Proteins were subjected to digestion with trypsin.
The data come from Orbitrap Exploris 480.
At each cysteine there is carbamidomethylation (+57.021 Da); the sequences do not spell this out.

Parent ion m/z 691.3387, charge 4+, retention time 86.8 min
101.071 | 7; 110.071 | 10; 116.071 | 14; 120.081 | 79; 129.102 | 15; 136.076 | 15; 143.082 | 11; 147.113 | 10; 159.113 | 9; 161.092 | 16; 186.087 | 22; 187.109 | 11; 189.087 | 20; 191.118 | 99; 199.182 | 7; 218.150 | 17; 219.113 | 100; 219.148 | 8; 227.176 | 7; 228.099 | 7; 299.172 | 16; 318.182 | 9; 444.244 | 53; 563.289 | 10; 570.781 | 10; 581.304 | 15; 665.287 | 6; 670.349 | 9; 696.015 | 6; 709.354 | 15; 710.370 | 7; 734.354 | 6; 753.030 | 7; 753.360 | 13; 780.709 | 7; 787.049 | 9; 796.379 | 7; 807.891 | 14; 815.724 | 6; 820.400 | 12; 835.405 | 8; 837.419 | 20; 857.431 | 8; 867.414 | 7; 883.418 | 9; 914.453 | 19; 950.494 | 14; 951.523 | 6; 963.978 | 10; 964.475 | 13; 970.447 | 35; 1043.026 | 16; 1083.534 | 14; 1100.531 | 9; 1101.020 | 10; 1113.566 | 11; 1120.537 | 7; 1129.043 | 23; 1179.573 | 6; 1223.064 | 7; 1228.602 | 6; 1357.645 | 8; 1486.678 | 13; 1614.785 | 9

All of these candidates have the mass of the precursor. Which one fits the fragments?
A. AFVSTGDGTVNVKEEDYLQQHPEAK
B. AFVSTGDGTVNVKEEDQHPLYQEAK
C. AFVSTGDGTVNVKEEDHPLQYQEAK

AFVSTGDGTVNVKEEDYLQQHPEAK, labeled A.

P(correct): 0.99
Ion assignments:
Q immonium: 101.07
H immonium: 110.07
F immonium: 120.08
y1-H2O: 129.10
Y immonium: 136.08
y1: 147.11
internal-VS-CO: 159.11
internal-ST-CO: 161.09
internal-VS: 187.11
internal-ST: 189.09
a2: 191.12
y2: 218.15
b2: 219.11
b3: 318.18
y4: 444.24
b6: 563.29
y5: 581.30
y6: 709.35
y20 3+: 753.03
y20 3+ M+1: 753.36
y13 2+: 807.89
y22 3+: 815.72
y7-NH3: 820.40
y7: 837.42
y14 2+: 857.43
y15 2+: 914.45
y8: 950.49
y16 2+: 963.98
y16 2+ M+1: 964.48
y18 2+: 1043.03
y19 2+: 1100.53
y9: 1113.57
y20-NH3 2+: 1120.54
y20 2+: 1129.04
y21 2+: 1179.57
y22 2+: 1223.06
y10: 1228.60
y11: 1357.65
y12: 1486.68
y13: 1614.79